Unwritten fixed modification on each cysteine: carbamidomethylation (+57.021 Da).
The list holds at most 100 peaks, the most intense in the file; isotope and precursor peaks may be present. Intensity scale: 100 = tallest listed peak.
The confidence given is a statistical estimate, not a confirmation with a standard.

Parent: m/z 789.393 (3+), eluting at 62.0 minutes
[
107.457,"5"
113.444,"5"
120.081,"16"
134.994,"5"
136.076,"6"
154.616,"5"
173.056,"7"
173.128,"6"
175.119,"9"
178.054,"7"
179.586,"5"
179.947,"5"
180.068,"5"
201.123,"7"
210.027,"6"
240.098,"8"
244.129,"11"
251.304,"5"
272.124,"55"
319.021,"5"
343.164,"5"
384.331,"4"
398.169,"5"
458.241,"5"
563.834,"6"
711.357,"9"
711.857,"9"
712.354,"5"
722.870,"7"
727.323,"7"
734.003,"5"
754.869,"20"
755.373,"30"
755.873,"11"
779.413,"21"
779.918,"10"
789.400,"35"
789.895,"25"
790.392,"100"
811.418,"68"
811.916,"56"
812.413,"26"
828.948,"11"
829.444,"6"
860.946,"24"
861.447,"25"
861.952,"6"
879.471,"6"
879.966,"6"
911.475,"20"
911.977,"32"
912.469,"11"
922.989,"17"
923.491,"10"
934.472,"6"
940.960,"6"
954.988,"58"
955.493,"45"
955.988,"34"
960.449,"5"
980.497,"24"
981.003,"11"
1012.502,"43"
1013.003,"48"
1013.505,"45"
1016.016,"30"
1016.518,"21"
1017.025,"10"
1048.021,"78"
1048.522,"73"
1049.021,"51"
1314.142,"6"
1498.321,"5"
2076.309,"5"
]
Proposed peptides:
1. DGVADSTVISSM(+15.99)PCLLMELRR | 60%
2. DGVADSTVISSMPCLLM(+15.99)ELRR | 35%
Species: Homo sapiens
Ions assigned, assuming the first:
b2 173.056
internal-TV-CO 173.128
y1 175.119
internal-TV 201.123
a3 244.129
b3 272.124
b4 343.164
y11²⁺ 711.357
y11²⁺+i 711.857
y11²⁺+2i 712.354
y12-CH4SO²⁺ 722.870
b8-H2O 727.323
y12²⁺ 754.869
y12²⁺+i 755.373
y12²⁺+2i 755.873
y13-CH4SO²⁺ 779.413
y13-CH4SO²⁺+i 779.918
y13²⁺ 811.418
y13²⁺+i 811.916
y13²⁺+2i 812.413
y14-CH4SO²⁺ 828.948
y14-CH4SO²⁺+i 829.444
y14²⁺ 860.946
y14²⁺+i 861.447
y14²⁺+2i 861.952
y15-CH4SO²⁺ 879.471
y15-CH4SO²⁺+i 879.966
y15²⁺ 911.475
y15²⁺+i 911.977
y16-CH4SO²⁺ 922.989
y16-CH4SO²⁺+i 923.491
y16²⁺ 954.988
y16²⁺+i 955.493
y16²⁺+2i 955.988
y17-CH4SO²⁺ 980.497
y17-CH4SO²⁺+i 981.003
y17²⁺ 1012.502
y17²⁺+i 1013.003
y17²⁺+2i 1013.505
y18-CH4SO²⁺ 1016.016
y18-CH4SO²⁺+i 1016.518
y18-CH4SO²⁺+2i 1017.025
y18²⁺ 1048.021
y18²⁺+i 1048.522
y18²⁺+2i 1049.021

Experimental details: Source organism: Homo sapiens. The peptides come from proteins digested with trypsin. Fragmentation method: HCD.